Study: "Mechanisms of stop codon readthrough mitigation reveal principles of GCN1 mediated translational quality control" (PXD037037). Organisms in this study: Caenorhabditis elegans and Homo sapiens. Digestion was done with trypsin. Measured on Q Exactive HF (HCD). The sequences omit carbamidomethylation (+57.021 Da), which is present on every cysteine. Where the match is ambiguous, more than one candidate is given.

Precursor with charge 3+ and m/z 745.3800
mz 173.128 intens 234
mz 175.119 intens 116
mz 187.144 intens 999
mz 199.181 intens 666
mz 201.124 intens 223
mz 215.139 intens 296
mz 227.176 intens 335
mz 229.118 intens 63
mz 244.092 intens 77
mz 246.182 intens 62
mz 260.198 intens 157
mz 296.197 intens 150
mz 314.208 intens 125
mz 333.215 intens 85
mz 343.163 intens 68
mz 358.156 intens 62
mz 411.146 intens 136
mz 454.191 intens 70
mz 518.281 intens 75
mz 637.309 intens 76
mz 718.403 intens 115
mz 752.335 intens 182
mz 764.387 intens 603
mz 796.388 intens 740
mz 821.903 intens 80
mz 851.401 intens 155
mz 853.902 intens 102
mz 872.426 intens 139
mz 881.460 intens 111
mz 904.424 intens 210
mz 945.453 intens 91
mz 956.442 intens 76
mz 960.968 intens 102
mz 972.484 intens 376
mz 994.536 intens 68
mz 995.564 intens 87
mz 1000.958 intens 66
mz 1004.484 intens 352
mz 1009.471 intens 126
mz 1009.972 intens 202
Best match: LLSLTDPEQLRETEEM(+15.99)SVK
Chance of being right: 90%
Mods: oxidation on M16
Molecular formula: C94H160N24O36S
Theoretical neutral mass: 2233.1148 Da
Matched intensity: 51%
Backbone bonds with an ion: 7 of 18
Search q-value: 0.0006
Species: Caenorhabditis elegans
Stretches of unproven order: P7-M16, V18-K19
Matched peaks: 199.181 is a2+, 227.176 is b2+, 246.182 is y2+, 296.197 is b3-H2O+, 314.208 is b3+, 333.215 is y3+, 764.387 is y13-CH4SO++, 796.388 is y13++, 821.903 is y14-CH4SO++, 853.902 is y14++, 872.426 is y15-CH4SO++, 904.424 is y15++, 960.968 is y16++, 972.484 is y17-CH4SO++, 1004.484 is y17++